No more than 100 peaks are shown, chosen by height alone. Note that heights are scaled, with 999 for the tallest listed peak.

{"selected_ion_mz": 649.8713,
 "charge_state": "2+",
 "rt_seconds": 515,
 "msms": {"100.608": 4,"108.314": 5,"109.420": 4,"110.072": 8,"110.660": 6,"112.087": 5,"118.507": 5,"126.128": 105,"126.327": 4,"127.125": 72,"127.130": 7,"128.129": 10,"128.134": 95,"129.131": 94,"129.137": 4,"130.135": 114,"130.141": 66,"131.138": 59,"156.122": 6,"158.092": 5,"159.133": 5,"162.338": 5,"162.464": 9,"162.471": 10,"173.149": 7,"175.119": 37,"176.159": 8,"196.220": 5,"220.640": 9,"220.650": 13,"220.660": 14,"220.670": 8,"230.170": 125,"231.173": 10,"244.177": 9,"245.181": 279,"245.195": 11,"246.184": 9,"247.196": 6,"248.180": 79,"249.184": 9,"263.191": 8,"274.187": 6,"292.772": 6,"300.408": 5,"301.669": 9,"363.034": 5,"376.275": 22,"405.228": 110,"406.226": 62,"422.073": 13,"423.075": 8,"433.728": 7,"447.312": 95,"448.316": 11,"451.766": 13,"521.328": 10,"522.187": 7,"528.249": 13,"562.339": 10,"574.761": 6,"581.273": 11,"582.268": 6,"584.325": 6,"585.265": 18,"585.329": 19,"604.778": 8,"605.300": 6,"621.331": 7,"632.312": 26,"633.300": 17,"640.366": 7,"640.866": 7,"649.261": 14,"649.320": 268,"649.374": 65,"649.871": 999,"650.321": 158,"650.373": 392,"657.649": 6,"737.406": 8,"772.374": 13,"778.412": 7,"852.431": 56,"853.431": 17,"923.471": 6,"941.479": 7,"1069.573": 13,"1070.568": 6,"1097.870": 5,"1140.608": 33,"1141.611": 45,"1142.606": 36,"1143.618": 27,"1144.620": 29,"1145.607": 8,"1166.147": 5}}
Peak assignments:
m/z 376.28: y1 +K[TMT6plex]
m/z 447.31: y2 +A
m/z 562.34: y3 +D
m/z 778.41: y5 +SE
m/z 941.48: y6 +Y
m/z 521.33: b2 +K[TMT6plex]Y
m/z 737.41: b4 +SE
m/z 852.43: b5 +D
m/z 923.47: b6 +A
m/z 649.87: p++
m/z 230.17: whole tag
m/z 126.13: reporter
m/z 127.13: reporter
m/z 127.13: reporter
m/z 128.13: reporter
m/z 128.13: reporter
m/z 129.13: reporter
m/z 129.14: reporter
m/z 130.14: reporter
m/z 130.14: reporter
m/z 131.14: reporter
m/z 231.17: whole tag isotope
m/z 448.32: y2 isotope
m/z 650.37: p++ isotope
m/z 853.43: b5 isotope
Rank 1: K[TMT6plex]YSEDAK[TMT6plex]
Posterior probability: 65%

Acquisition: Organism(s): Oceanidesulfovibrio marinus. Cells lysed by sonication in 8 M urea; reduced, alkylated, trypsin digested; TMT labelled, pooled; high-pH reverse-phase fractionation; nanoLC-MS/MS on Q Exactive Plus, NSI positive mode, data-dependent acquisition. The sample: run type: fraction series; strain: CS1; material: cells. The peptides result from digestion with trypsin. Measured on Q Exactive Plus (HCD).